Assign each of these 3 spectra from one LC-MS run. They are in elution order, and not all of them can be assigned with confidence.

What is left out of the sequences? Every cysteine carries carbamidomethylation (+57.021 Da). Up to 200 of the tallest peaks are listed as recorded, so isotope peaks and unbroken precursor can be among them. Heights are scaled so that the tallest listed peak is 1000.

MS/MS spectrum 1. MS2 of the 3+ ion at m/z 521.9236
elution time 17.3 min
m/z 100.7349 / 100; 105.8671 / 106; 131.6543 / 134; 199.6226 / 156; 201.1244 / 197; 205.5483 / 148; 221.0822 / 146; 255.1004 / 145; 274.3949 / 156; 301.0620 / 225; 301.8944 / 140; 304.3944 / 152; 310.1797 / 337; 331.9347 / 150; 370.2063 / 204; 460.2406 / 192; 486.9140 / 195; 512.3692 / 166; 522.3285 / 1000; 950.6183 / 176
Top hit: not identified

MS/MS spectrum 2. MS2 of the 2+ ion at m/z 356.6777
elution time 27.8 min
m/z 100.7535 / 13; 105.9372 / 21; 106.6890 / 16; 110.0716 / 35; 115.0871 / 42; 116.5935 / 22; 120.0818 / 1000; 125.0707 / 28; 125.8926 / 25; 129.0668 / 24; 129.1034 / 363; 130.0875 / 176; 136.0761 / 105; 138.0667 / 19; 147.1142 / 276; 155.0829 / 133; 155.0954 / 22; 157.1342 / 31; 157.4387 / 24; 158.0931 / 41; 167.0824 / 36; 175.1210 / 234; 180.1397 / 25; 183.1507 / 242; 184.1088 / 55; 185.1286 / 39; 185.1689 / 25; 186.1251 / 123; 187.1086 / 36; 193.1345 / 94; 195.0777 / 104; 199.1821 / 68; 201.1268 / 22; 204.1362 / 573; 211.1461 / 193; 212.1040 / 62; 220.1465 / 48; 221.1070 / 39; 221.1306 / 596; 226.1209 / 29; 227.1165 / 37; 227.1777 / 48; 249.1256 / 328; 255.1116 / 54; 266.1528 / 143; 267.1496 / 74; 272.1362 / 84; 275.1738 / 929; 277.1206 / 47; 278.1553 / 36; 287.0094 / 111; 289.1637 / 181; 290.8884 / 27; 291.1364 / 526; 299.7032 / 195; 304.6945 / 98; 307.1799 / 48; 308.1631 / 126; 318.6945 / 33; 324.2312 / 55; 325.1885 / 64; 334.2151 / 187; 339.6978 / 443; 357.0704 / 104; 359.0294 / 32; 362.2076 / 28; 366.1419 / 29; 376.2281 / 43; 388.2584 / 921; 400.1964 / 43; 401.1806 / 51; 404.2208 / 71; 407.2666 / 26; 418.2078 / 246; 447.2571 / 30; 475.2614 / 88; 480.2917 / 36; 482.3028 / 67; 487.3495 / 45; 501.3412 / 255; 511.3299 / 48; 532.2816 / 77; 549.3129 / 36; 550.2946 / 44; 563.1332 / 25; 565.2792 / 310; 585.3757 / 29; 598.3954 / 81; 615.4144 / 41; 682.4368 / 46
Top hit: unidentified

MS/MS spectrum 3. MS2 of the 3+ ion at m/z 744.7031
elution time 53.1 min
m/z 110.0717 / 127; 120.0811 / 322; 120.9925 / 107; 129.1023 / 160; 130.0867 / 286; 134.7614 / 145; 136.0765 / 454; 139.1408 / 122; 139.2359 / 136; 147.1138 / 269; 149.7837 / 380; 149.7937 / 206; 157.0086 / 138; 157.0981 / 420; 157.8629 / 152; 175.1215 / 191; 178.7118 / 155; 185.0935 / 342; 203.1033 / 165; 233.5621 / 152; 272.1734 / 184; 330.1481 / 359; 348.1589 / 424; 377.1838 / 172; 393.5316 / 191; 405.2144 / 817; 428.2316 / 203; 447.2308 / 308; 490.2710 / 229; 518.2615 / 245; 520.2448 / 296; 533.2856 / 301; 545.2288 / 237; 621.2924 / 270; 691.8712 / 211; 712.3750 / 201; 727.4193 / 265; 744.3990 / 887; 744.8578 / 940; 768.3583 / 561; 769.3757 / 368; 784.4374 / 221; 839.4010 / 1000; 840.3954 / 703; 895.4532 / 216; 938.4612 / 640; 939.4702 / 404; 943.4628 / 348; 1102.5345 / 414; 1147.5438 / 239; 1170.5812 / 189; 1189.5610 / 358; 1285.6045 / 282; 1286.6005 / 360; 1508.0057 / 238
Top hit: unidentified

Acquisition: The origin of the sample is Homo sapiens. The study looks for proteins that bind glyceraldehyde-3-phosphate (GAP) in colorectal cancer cells, as part of work linking microbial GABA, TPI1-generated GAP and YAP signalling in obesity-associated colorectal cancer. RKO cell lysates were incubated with GAP or DMSO vehicle in a drug affinity responsive target stability (DARTS) experiment, with three replicates each, and analysed by label-free proteomics. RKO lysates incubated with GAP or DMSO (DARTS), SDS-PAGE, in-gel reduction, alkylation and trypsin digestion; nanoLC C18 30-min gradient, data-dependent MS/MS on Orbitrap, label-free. Conditions of this sample: strain: RKO; material: cell lysate; health: colorectal cancer; treatment: vehicle (DMSO). Proteins were digested with trypsin. The fragmentation method was HCD, and the measurements were made on Orbitrap Fusion Lumos.